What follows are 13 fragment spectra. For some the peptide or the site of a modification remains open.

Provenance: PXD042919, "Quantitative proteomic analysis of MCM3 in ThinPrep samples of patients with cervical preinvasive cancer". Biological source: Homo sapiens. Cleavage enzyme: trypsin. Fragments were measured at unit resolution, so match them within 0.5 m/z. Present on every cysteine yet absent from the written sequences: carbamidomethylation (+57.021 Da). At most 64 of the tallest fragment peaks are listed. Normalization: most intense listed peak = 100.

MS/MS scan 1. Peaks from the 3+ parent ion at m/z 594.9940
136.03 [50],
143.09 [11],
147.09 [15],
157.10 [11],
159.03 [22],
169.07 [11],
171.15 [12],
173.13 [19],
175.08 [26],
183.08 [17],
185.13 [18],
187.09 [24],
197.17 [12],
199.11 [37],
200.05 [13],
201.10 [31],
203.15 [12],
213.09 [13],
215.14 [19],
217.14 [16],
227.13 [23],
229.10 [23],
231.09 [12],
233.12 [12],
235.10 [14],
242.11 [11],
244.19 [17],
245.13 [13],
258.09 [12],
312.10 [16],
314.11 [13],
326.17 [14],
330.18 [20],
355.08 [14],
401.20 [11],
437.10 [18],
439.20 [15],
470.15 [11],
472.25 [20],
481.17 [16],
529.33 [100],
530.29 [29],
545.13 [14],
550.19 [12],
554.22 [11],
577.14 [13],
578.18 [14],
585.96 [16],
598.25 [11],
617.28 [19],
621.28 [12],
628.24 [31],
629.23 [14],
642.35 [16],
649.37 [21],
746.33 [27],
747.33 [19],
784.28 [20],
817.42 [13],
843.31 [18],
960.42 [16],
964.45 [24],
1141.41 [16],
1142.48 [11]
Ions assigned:
175.08  y1+
401.20  y3+
201.10  y3++
529.33  y4+
642.35  y5+
784.28  y7+
143.09  b2+
843.31  b9+
1141.41  b13+
628.24  b14++
157.10  y1-H2O+
530.29  y4+ 13C
1142.48  b13+ 13C
Potential peptides: {"AAATKLSEAVGAALQEPR": 0.90}
Matched intensity: 28%
Bond coverage: 7 of 17
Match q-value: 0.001

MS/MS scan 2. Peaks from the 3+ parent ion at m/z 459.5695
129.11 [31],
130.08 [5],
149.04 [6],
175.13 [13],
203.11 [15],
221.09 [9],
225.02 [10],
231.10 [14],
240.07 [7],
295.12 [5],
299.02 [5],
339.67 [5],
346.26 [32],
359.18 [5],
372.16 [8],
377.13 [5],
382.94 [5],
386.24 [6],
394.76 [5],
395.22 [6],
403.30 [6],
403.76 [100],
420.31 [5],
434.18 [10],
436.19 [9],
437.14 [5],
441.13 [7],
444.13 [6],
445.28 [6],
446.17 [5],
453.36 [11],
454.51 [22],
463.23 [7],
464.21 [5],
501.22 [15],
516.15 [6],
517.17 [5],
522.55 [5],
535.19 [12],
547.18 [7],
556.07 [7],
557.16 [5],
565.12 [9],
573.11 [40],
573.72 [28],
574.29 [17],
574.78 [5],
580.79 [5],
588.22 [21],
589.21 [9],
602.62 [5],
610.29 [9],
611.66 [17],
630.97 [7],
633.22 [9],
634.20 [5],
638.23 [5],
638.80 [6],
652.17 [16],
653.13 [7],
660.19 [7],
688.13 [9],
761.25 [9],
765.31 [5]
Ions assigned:
175.13  y1+
377.13  y3+
633.22  y5+
761.25  y6+
573.72  y10++
231.10  b2+
203.11  a2+
634.20  y5+ 13C
Potential peptides: {"TEGAEKKQQMAR": 0.90}
Matched intensity: 14%
Bond coverage: 5 of 11

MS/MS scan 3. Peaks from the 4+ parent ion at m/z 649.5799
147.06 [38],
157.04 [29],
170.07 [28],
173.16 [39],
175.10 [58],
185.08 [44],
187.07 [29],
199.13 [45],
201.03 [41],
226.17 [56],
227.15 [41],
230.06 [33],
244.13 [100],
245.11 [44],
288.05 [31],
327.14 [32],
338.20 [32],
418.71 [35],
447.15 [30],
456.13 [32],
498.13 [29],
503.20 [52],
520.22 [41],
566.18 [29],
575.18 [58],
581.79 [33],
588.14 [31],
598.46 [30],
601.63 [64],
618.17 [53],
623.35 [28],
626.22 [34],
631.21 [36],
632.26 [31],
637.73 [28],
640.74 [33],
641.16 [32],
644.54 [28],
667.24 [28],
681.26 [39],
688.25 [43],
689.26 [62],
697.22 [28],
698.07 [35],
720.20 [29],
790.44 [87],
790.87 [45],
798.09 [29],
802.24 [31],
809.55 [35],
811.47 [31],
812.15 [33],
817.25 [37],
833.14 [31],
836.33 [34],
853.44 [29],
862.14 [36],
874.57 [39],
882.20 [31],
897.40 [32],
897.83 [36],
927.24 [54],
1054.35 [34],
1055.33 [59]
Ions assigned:
175.10  y1+
503.20  y4+
618.17  y5+
689.26  y6+
802.24  y7+
681.26  b6+
862.14  b15++
897.40  b16++
157.04  y1-H2O+
697.22  b12-H2O++ or b12-NH3++
Potential peptides: {"SEIDHVKKQCANLQAAIADAEQR": 0.90}
Matched intensity: 17%
Bond coverage: 7 of 22
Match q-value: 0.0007

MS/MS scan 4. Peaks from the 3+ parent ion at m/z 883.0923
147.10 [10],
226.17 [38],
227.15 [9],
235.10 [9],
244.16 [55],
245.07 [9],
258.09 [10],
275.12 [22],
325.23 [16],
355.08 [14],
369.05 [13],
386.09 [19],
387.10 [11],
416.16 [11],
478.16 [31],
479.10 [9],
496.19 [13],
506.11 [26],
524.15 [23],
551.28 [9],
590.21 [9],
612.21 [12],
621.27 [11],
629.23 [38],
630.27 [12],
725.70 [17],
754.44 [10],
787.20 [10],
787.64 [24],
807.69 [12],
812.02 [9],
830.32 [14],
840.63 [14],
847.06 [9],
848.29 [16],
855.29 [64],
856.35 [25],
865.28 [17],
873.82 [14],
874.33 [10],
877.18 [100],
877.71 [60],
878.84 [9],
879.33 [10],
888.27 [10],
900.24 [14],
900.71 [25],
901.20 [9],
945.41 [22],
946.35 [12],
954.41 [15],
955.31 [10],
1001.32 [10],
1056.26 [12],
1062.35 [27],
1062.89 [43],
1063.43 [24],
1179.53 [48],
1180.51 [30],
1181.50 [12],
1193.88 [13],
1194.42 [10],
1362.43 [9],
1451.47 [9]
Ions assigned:
147.10  y1+
244.16  y2+
629.23  y5+
855.29  y7+
954.41  y8+
478.16  y8++
1179.53  y10+
590.21  y10++
787.64  y13++
900.71  y15++
1062.89  y18++
754.44  y19+++
807.69  y20+++
524.15  b4+
621.27  b5+
848.29  b7+
226.17  y2-H2O+
612.21  y5-NH3+
369.05  b3-H2O+
506.11  b4-H2O+
830.32  b7-H2O+
945.41  b8+ or b16++
877.18  parent-H2O+++
630.27  y5+ 13C
856.35  y7+ 13C
955.31  y8+ 13C
1180.51  y10+ 13C
Potential peptides: {"EPCHPKVPEPCHPKVPEPCQPK": 0.99}
Matched intensity: 59%
Bond coverage: 12 of 21
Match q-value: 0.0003

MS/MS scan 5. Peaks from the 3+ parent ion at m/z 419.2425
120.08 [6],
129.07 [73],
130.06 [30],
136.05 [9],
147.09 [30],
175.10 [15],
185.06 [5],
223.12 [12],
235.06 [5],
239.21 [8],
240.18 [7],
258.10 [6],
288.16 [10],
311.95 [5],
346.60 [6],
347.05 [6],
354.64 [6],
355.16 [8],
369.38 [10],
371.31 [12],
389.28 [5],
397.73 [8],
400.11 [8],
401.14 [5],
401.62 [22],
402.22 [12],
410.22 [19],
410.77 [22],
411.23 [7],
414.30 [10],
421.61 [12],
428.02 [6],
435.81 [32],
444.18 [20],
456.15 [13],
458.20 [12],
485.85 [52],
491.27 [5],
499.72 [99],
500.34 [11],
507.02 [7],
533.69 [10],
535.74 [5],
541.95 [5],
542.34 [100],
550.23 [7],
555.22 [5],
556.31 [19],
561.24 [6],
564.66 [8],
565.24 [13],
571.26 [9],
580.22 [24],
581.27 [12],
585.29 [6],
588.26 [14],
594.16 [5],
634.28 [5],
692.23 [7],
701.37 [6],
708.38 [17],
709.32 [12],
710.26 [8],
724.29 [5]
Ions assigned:
175.10  y1+
288.16  y2+
444.18  y3+
435.81  y7++
499.72  y9++
585.29  b6+
371.31  b7++
Potential peptides: {"AWGAQARARLR": 0.99}
Matched intensity: 20%
Bond coverage: 7 of 10
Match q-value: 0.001

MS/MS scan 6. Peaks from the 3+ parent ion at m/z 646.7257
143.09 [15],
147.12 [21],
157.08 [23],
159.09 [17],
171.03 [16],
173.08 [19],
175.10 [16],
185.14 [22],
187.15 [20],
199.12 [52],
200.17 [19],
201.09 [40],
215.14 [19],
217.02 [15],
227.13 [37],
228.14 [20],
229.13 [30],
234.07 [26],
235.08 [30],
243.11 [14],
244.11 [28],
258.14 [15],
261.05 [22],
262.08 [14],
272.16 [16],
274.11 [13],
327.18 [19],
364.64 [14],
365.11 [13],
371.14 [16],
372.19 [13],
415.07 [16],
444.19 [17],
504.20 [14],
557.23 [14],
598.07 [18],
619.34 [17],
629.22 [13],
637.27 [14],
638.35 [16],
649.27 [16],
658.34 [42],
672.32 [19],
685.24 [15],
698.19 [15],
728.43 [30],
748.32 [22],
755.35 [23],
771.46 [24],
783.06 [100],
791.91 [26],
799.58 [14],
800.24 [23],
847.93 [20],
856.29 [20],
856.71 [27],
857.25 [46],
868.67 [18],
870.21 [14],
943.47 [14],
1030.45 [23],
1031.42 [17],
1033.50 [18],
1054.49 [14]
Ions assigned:
175.10  y1+
444.19  y8++
201.09  b2+
685.24  b6+
783.06  b14++
157.08  y1-H2O+
173.08  a2+
Potential peptides: {"LSRKLSLRPTVAELQAR": 0.90}
Matched intensity: 17%
Bond coverage: 5 of 16
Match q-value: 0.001

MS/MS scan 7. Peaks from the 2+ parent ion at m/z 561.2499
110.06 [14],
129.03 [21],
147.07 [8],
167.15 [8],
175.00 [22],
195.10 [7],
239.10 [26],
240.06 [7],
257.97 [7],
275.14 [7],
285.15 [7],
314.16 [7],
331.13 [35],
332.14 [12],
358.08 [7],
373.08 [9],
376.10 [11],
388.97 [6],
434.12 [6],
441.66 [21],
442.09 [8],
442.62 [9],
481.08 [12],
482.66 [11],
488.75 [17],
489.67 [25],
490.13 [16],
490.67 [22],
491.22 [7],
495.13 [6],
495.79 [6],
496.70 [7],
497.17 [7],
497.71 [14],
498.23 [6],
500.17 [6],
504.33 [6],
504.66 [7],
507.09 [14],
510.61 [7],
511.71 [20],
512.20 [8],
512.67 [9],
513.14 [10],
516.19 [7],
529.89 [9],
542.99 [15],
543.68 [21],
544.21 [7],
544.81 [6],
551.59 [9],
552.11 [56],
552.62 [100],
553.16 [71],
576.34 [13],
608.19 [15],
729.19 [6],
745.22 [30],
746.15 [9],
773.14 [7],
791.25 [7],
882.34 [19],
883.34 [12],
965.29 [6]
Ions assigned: no assignments
Potential peptides: no reliable match

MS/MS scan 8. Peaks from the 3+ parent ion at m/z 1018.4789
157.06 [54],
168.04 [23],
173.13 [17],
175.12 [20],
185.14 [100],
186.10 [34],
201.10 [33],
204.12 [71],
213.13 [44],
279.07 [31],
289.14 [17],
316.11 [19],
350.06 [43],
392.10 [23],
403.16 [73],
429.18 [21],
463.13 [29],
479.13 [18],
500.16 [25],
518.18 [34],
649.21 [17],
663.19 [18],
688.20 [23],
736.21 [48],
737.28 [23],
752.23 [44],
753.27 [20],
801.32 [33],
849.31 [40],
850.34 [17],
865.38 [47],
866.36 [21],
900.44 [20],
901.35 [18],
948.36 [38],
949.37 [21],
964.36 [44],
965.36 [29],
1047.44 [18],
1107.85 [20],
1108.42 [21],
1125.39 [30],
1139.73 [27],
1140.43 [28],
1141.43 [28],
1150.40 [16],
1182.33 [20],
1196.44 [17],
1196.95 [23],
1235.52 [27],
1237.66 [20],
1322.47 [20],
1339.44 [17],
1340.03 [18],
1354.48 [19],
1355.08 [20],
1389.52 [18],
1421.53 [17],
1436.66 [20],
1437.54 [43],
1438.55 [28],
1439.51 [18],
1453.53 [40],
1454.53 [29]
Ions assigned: no assignments
Potential peptides: unknown

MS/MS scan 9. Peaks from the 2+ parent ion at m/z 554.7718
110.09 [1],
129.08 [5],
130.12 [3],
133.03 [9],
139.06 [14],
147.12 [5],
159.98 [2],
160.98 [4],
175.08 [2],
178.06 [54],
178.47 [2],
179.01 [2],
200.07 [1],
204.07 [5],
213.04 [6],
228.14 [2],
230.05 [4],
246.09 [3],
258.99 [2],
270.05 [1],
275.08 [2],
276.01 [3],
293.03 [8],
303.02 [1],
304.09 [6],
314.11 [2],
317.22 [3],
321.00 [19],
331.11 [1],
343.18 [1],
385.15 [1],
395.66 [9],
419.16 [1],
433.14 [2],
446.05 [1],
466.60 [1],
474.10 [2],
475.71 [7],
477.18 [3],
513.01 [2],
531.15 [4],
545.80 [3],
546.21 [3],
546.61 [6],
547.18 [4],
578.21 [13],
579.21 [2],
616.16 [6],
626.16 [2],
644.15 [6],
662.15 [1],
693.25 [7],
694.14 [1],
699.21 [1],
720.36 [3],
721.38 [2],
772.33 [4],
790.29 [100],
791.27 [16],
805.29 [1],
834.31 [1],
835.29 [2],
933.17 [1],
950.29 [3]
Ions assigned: no assignments
Potential peptides: unidentified

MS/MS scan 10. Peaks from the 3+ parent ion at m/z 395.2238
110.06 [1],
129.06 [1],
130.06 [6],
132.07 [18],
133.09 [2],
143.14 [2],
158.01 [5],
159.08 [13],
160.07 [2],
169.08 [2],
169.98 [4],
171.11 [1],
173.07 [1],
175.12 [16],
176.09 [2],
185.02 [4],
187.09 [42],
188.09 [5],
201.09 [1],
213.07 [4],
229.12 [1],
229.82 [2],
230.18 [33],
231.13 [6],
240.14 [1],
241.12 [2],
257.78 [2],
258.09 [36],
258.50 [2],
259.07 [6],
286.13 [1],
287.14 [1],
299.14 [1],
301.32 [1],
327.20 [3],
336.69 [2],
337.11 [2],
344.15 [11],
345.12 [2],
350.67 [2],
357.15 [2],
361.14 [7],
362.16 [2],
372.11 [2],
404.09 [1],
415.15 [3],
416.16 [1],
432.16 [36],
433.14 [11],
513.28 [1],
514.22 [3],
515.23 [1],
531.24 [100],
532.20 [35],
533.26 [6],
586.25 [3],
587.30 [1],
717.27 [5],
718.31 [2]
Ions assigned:
175.12  y1+
514.22  y9++
586.25  b6+
241.12  b2-NH3+
230.18  a2+
258.09  b2+ or b5++
587.30  b6+ 13C
Potential peptides: {"RTGSLALFYR": 0.40, "none of these": 0.60}

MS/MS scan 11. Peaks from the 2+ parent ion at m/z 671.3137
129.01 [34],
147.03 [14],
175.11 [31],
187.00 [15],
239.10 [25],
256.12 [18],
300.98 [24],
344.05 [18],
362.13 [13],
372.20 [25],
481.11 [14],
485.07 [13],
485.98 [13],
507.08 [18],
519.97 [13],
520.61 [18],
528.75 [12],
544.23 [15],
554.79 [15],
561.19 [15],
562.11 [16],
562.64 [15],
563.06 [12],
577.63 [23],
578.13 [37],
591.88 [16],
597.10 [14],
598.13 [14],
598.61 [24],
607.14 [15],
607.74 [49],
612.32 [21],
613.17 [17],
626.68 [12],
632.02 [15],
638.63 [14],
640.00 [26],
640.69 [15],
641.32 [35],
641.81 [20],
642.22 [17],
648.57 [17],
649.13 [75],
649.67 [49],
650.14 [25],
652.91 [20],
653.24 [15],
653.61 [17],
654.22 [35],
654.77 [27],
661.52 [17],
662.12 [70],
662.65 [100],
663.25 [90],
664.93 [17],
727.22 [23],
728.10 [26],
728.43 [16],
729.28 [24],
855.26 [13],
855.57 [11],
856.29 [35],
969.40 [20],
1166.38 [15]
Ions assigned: no assignments
Potential peptides: unidentified

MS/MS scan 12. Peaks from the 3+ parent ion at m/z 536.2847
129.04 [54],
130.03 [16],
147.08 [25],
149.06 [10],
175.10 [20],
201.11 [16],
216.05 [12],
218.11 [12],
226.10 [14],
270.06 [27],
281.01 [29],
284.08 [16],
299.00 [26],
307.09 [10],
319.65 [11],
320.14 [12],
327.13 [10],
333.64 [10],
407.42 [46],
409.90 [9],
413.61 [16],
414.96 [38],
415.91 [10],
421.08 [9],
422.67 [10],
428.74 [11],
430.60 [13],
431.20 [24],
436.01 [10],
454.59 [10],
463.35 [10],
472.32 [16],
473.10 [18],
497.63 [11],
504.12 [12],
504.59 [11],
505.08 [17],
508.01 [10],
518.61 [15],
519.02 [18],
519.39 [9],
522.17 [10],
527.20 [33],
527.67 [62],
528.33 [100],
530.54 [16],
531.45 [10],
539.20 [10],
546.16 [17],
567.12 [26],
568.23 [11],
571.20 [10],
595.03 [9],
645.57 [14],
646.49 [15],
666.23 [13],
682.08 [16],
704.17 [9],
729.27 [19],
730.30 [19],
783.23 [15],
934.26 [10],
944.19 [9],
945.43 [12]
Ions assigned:
147.08  y1+
218.11  y2+
414.96  b4+
407.42  b11+++
129.04  a1+ or y1-H2O+
546.16  y10++ or b10++
530.54  parent-H2O+++
415.91  b4+ 13C
Potential peptides: {"RGSNTTSHLHQAVAK": 0.75, "none of these": 0.25}

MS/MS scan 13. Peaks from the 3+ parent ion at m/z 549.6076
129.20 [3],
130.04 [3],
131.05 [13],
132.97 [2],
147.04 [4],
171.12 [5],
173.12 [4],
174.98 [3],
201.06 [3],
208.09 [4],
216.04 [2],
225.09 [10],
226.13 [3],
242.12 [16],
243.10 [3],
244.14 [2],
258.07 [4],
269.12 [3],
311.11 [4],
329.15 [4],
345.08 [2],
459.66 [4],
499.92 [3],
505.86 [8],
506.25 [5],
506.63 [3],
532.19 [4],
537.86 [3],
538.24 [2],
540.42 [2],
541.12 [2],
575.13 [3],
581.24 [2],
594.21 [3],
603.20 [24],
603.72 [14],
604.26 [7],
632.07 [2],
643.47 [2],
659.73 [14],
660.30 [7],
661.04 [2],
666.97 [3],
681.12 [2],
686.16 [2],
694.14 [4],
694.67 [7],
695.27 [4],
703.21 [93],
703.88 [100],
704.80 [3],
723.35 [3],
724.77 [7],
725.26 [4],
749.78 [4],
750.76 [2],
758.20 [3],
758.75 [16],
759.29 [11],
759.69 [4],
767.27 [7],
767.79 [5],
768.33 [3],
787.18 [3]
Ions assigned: no assignments
Potential peptides: unidentified